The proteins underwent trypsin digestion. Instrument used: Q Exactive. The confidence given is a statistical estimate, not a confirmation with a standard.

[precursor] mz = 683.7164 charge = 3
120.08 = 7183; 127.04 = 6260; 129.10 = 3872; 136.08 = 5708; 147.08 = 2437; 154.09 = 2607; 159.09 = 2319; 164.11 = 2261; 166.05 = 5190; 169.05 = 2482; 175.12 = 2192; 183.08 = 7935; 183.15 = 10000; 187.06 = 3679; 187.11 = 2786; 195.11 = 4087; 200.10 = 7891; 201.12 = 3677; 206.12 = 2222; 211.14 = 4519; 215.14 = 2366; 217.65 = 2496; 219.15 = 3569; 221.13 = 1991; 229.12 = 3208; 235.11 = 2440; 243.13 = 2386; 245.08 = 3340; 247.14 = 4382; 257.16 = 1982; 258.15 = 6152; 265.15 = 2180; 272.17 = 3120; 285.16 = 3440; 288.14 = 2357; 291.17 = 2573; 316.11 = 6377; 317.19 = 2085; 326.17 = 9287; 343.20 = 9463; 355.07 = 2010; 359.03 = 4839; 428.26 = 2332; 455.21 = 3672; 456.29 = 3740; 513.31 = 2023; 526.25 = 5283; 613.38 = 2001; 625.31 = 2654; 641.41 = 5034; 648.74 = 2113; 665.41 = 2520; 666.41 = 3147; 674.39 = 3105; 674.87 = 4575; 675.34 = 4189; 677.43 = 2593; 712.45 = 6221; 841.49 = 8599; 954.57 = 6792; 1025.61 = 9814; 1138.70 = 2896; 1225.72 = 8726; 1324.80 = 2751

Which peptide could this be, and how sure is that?
AQPLDEAVSLAIEAGKIAPR
Posterior probability: 99%

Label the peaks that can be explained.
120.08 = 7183 unknown; 127.04 = 6260 unknown; 129.10 = 3872 unknown; 136.08 = 5708 unknown; 147.08 = 2437 unknown; 154.09 = 2607 unknown; 159.09 = 2319 unknown; 164.11 = 2261 unknown; 166.05 = 5190 unknown; 169.05 = 2482 unknown; 175.12 = 2192 y1; 183.08 = 7935 b2-NH3; 183.15 = 10000 unknown; 187.06 = 3679 unknown; 187.11 = 2786 unknown; 195.11 = 4087 unknown; 200.10 = 7891 b2; 201.12 = 3677 unknown; 206.12 = 2222 unknown; 211.14 = 4519 unknown; 215.14 = 2366 unknown; 217.65 = 2496 unknown; 219.15 = 3569 unknown; 221.13 = 1991 unknown; 229.12 = 3208 unknown; 235.11 = 2440 unknown; 243.13 = 2386 unknown; 245.08 = 3340 unknown; 247.14 = 4382 unknown; 257.16 = 1982 int AGK; 258.15 = 6152 unknown; 265.15 = 2180 unknown; 272.17 = 3120 y2; 285.16 = 3440 unknown; 288.14 = 2357 unknown; 291.17 = 2573 unknown; 316.11 = 6377 int DEA; 317.19 = 2085 unknown; 326.17 = 9287 int PLD; 343.20 = 9463 y3; 355.07 = 2010 unknown; 359.03 = 4839 unknown; 428.26 = 2332 unknown; 455.21 = 3672 int PLDE; 456.29 = 3740 y4; 513.31 = 2023 y10++; 526.25 = 5283 int PLDEA; 613.38 = 2001 y12++; 625.31 = 2654 unknown; 641.41 = 5034 y6; 648.74 = 2113 unknown; 665.41 = 2520 unknown; 666.41 = 3147 unknown; 674.39 = 3105 unknown; 674.87 = 4575 unknown; 675.34 = 4189 unknown; 677.43 = 2593 unknown; 712.45 = 6221 y7; 841.49 = 8599 y8; 954.57 = 6792 y9; 1025.61 = 9814 y10; 1138.70 = 2896 y11; 1225.72 = 8726 y12; 1324.80 = 2751 y13

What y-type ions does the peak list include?
y1, y2, y3, y4, y6, y7, y8, y9, y10, y11, y12 and y13.

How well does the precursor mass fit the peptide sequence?
Referenced to the computed m/z of 683.7161, the error is +0.4 ppm.